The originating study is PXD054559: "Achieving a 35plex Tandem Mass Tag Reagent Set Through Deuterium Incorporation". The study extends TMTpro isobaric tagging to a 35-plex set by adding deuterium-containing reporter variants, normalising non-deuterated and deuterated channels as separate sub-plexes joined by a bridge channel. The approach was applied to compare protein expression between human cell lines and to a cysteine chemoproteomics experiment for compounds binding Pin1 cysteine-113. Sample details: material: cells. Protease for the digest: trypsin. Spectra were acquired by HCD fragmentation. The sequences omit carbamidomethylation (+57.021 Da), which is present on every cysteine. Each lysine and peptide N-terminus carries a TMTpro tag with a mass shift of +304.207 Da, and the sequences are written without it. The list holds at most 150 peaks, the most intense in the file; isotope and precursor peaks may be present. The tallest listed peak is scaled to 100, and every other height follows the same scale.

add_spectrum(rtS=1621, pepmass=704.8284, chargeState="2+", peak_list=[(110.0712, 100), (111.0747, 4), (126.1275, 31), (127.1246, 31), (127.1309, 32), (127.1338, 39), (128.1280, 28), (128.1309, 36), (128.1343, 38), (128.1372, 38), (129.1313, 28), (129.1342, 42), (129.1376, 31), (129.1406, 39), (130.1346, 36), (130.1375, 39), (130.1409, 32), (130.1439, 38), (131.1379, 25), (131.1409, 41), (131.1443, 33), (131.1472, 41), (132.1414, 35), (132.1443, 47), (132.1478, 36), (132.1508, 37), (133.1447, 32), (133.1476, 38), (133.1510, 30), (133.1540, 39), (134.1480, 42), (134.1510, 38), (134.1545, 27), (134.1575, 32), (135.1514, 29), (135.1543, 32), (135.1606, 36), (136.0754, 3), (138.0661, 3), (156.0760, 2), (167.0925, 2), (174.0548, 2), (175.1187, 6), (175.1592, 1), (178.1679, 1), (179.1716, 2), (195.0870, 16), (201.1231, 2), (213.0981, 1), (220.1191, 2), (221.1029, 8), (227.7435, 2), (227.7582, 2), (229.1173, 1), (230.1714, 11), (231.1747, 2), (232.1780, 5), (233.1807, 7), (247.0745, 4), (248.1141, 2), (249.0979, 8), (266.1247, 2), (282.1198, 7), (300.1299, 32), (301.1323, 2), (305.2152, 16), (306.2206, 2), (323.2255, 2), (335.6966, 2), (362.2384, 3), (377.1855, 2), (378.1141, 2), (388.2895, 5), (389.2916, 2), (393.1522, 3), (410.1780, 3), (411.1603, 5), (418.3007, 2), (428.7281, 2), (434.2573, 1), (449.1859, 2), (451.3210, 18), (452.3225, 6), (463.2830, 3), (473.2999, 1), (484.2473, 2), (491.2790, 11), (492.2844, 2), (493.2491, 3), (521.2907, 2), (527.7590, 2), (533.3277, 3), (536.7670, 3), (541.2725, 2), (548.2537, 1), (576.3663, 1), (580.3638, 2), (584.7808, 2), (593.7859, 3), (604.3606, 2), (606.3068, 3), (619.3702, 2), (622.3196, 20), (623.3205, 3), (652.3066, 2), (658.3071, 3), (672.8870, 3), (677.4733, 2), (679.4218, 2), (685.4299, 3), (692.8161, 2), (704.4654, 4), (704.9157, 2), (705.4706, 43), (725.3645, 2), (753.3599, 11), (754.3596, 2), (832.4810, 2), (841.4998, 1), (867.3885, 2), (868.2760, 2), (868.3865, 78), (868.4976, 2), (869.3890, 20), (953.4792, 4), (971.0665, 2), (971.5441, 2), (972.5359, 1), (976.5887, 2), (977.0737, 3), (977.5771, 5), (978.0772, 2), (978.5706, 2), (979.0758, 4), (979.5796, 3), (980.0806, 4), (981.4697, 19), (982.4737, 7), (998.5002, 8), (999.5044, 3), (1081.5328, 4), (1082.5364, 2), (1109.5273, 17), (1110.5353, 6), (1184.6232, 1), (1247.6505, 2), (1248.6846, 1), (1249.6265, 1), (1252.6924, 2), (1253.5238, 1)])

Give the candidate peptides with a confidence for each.
GEMMDLQHGS
Probability correct: 99%

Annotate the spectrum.
- 300.13: y3
- 541.27: y5
- 362.24: b1
- 491.28: b2
- 622.32: b3
- 753.36: b4
- 868.39: b5
- 981.47: b6
- 1109.53: b7
- 652.31: b9 2+
- 282.12: y3-H2O
- 410.18: y4-H2O
- 411.16: y4-NH3
- 463.28: a2
- 725.36: a4
- 953.48: a6
- 1081.53: a7
- 167.09: int HG-CO
- 195.09: int HG
- 201.12: int DL-CO
- 229.12: int DL
- 247.07: int MD
- 266.12: int QH
- 378.11: int MMD
- 110.07: imm(H)
- 305.22: intact tag
- 126.13: reporter
- 127.12: reporter
- 127.13: reporter
- 127.13: reporter
- 128.13: reporter
- 128.13: reporter
- 128.13: reporter
- 128.14: reporter
- 129.13: reporter
- 129.13: reporter
- 129.14: reporter
- 129.14: reporter
- 130.13: reporter
- 130.14: reporter
- 130.14: reporter
- 130.14: reporter
- 131.14: reporter
- 131.14: reporter
- 131.14: reporter
- 131.15: reporter
- 132.14: reporter
- 132.14: reporter
- 132.15: reporter
- 132.15: reporter
- 133.14: reporter
- 133.15: reporter
- 133.15: reporter
- 133.15: reporter
- 134.15: reporter
- 134.15: reporter
- 134.15: reporter
- 134.16: reporter
- 135.15: reporter
- 135.15: reporter
- 135.16: reporter
- 111.07: imm(H) isotope
- 301.13: y3 isotope
- 306.22: intact tag isotope
- 492.28: b2 isotope
- 623.32: b3 isotope
- 754.36: b4 isotope
- 869.39: b5 isotope
- 982.47: b6 isotope
- 1082.54: a7 isotope
- 1110.54: b7 isotope